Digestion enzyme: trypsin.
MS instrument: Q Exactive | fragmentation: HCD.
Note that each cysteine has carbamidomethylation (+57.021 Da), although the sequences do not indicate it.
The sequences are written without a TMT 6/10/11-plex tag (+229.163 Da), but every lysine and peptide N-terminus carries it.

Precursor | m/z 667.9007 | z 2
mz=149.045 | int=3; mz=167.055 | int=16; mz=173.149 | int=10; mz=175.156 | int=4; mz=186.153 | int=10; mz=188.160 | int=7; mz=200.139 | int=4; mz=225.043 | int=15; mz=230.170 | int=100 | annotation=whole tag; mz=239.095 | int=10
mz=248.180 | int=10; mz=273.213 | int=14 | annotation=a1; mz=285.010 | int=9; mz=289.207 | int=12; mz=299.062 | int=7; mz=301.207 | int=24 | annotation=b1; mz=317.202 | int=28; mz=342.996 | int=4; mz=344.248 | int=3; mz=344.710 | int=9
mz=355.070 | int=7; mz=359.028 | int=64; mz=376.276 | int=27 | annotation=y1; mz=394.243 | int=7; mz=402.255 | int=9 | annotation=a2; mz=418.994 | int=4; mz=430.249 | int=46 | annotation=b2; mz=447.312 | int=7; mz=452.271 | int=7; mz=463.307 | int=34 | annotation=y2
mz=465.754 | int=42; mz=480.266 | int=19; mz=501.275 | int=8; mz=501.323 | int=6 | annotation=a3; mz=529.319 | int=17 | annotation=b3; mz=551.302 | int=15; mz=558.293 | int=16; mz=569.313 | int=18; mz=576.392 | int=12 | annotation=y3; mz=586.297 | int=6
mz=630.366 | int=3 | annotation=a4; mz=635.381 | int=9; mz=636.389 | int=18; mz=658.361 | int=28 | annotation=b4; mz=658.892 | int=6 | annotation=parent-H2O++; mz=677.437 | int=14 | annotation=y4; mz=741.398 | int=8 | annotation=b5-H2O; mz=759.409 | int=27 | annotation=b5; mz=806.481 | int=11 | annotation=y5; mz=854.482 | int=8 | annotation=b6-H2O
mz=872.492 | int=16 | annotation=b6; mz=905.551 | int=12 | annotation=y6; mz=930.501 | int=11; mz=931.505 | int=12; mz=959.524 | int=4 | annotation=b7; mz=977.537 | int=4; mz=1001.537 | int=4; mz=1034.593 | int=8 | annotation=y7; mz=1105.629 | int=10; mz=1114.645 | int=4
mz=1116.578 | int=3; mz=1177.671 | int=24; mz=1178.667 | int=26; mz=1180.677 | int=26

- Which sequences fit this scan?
  #1 AEVETISK: 99%

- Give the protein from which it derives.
  Gasdermin-D (GSDMD, P57764), residues 292 to 299.

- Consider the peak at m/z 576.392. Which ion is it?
  m/z 576.392 is due to y3, that is, the last 3 residues (ISK), charge 1+.

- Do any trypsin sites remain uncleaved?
  None were missed.

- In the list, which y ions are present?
  y1, y2, y3, y4, y5, y6 and y7.